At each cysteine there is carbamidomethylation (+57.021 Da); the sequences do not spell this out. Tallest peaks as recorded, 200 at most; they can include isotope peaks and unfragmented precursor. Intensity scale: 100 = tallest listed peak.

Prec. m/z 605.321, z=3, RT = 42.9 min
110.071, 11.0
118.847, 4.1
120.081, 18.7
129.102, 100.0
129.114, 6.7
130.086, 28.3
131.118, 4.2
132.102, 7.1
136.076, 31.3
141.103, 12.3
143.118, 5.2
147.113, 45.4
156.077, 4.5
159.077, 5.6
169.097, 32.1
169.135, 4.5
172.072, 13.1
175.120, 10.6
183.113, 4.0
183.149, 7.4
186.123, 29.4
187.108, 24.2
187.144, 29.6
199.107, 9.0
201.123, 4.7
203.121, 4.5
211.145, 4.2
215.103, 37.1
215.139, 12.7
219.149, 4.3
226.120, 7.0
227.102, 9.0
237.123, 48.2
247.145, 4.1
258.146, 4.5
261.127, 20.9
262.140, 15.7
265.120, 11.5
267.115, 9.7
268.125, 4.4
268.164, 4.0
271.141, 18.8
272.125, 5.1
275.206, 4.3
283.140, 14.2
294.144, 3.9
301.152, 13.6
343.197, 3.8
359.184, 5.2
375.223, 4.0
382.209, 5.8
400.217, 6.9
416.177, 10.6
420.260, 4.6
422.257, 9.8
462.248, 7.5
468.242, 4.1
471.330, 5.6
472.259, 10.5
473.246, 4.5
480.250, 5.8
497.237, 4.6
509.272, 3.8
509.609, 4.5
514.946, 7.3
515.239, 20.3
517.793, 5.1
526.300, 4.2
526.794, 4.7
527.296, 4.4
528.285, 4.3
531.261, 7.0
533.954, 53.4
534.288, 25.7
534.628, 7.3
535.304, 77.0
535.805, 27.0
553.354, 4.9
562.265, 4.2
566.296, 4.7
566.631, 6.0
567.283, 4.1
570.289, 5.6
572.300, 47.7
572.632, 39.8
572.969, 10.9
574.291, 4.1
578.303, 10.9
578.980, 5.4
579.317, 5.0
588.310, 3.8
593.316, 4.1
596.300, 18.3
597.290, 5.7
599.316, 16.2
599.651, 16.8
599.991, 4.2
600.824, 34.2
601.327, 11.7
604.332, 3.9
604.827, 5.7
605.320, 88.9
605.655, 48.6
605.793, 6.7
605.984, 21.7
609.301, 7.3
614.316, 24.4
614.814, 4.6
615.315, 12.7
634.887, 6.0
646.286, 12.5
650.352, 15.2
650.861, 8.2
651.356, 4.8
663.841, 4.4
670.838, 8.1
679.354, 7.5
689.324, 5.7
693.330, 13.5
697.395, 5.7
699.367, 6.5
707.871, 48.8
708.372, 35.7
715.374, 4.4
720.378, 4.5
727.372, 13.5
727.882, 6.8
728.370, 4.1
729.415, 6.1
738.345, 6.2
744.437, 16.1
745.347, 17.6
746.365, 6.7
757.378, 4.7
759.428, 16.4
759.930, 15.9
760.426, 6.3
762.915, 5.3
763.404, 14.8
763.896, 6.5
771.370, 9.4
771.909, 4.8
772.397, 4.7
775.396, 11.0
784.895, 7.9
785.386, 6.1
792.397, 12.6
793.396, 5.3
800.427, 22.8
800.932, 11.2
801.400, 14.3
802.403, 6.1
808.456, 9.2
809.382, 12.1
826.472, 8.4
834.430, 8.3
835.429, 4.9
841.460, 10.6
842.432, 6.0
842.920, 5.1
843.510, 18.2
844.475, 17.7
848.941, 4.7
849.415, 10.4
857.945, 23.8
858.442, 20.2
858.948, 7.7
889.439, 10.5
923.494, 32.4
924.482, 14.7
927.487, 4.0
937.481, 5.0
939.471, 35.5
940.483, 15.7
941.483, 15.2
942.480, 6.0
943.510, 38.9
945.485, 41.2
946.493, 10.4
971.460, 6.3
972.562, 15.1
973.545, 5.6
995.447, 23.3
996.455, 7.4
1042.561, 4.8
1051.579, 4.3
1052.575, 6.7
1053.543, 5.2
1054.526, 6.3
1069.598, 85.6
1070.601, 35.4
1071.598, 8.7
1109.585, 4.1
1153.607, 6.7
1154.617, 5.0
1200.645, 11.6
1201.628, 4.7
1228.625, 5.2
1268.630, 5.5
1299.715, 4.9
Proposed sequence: VDGKDVMPEVNRVLDK
Probability: 0.99
Also possible: -
Modifications: none | Monoisotopic mass: 1812.9404 Da | Intensity explained: 53% | Neutral mass: 1812.941 Da
Matched peaks: y1-18 = 129.102, immonium R = 129.114, y1-17 = 130.086, y1 = 147.113, a2 = 187.108, b2 = 215.103, y2 = 262.140, b3 = 272.125, internal DGK = 301.152, internal KDV = 343.197, y3 = 375.223, b4-18 = 382.209, b4 = 400.217, internal DGKD = 416.177, y7^2 = 422.257, b5-18 = 497.237, y13^3 = 514.946, b5 = 515.239, y9-18^2 = 526.300, y9-17^2 = 526.794, y9-17^2 iso1 = 527.296, y14^3 = 533.954, y14^3 iso1 = 534.288, y14^3 iso2 = 534.628, y9^2 = 535.304, y9^2 iso1 = 535.805, y15^3 = 572.300, y15^3 iso1 = 572.632, y15^3 iso2 = 572.969, b6-18 = 596.300, b6-17 = 597.290, precursor-18^3 = 599.316, precursor-18^3 iso1 = 599.651, precursor-18^3 iso2 = 599.991, y10^2 = 600.824, y10^2 iso1 = 601.327, precursor^3 = 605.320, precursor^3 iso1 = 605.655, b6 = 614.316, b6 iso1 = 615.315, y11^2 = 650.352, b12^2 = 670.838, y12-17^2 = 699.367, y12^2 = 707.871, y12^2 iso1 = 708.372, b13^2 = 720.378, y6 = 744.437, b7 = 745.347, y13-18^2 = 762.915, y13-17^2 = 763.404, y13^2 = 771.909, y14^2 = 800.427, y14^2 iso1 = 800.932, y7-17 = 826.472, b15^2 = 834.430, y7 = 843.510, y15-18^2 = 848.941, y15^2 = 857.945, y15^2 iso1 = 858.442, y15^2 iso2 = 858.948, b9 = 971.460, y8 = 972.562, y9-18 = 1051.579, y9-17 = 1052.575, y9 = 1069.598, y9 iso1 = 1070.601, y9 iso2 = 1071.598, y10 = 1200.645, y11 = 1299.715

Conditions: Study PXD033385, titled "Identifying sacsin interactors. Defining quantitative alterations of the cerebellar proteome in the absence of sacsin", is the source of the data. Species in the dataset: Homo sapiens and Mus musculus. The proteins had been digested by trypsin. The technique used to fragment the peptides was HCD.